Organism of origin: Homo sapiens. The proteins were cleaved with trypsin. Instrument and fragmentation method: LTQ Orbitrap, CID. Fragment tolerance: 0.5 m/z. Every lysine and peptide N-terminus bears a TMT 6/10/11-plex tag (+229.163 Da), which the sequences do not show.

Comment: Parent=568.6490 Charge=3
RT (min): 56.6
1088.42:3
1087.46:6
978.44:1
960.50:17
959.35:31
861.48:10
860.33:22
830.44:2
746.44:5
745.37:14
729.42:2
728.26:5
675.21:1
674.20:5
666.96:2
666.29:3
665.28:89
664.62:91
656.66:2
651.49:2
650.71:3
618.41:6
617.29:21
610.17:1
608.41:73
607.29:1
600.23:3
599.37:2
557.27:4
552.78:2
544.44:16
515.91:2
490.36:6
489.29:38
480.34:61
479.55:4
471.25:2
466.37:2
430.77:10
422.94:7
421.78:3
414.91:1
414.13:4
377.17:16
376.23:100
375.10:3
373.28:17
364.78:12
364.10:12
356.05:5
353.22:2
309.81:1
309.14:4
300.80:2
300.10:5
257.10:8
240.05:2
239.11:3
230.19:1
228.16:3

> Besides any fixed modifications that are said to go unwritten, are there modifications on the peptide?
The answer is no.

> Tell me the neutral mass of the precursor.
1702.925 Da, i.e. (m/z − 1.00728) × 3.

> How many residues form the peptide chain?
Residues: 10.

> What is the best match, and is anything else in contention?
- DAEEWVQQLK, 99%

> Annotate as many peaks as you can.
{"y3++": 309.14, "y4++": 373.28, "y1": 376.23, "y1 isotope": 377.17, "b5-H2O++": 421.78, "y5++": 422.94, "b5++": 430.77, "b6++": 480.34, "y2": 489.29, "y2 isotope": 490.36, "b7++": 544.44, "b8++": 608.41, "y3": 617.29, "y3 isotope": 618.41, "b9++": 664.62, "b4": 674.20, "b4 isotope": 675.21, "y4": 745.37, "y4 isotope": 746.44, "b5": 860.33, "b5 isotope": 861.48, "b6": 959.35, "b6 isotope": 960.50, "b7": 1087.46, "b7 isotope": 1088.42}

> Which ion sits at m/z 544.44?
The peak at m/z 544.44 comes from b7++, that is, the first 7 residues (DAEEWVQ), charge 2+.

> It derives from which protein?
Src kinase-associated phosphoprotein 2 (SKAP2, O75563), residues 206 to 215.